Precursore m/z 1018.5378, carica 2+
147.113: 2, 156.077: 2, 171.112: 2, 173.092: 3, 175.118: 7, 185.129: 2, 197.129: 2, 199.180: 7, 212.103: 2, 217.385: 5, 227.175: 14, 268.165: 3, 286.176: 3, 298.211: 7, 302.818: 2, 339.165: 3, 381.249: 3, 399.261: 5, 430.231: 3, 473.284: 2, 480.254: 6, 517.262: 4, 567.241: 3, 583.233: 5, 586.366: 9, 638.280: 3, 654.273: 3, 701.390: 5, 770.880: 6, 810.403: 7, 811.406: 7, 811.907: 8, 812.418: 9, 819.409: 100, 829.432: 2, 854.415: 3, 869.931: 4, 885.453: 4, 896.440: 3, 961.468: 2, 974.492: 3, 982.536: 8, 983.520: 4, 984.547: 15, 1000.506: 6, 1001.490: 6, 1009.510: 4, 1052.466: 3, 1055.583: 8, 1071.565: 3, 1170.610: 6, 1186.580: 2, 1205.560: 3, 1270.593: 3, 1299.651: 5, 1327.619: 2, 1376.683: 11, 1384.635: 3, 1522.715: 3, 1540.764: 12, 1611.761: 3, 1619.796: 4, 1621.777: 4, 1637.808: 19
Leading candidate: ILATPP[+15.9949]QEDAPSVDIANIR (0.75)
Interpreted peaks: 175.118 [y(1)]; 473.284 [y(4)]; 586.366 [y(5)]; 701.390 [y(6)]; 984.547 [y(9)]; 1055.583 [y(10)]; 1170.610 [y(11)]; 1299.651 [y(12)]; 1540.764 [y(14)]; 770.880 [y(14)++]; 1637.808 [y(15)]; 819.409 [y(15)++]; 869.931 [y(16)++]; 227.175 [b(2)]; 298.211 [b(3)]; 399.261 [b(4)]; 1619.796 [y(15)-H2O]; 810.403 [y(15)-H2O++]; 896.440 [y(17)-H2O++]; 381.249 [b(4)-H2O]; 199.180 [a(2)]; 173.092 [AT internal]; 185.129 [LA internal]; 268.165 [LAT-H2O internal]; 286.176 [LAT internal]; 339.165 [PP[+15.9949]Q internal]; 583.233 [PP[+15.9949]QED internal]; 654.273 [PP[+15.9949]QEDA internal]

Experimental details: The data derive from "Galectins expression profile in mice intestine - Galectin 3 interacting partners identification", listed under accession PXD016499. organism=Mus musculus. Recorded for this sample: strain: C57BL/6; material: jejunum enterocytes. Digestion: trypsin. Fragmentation = HCD.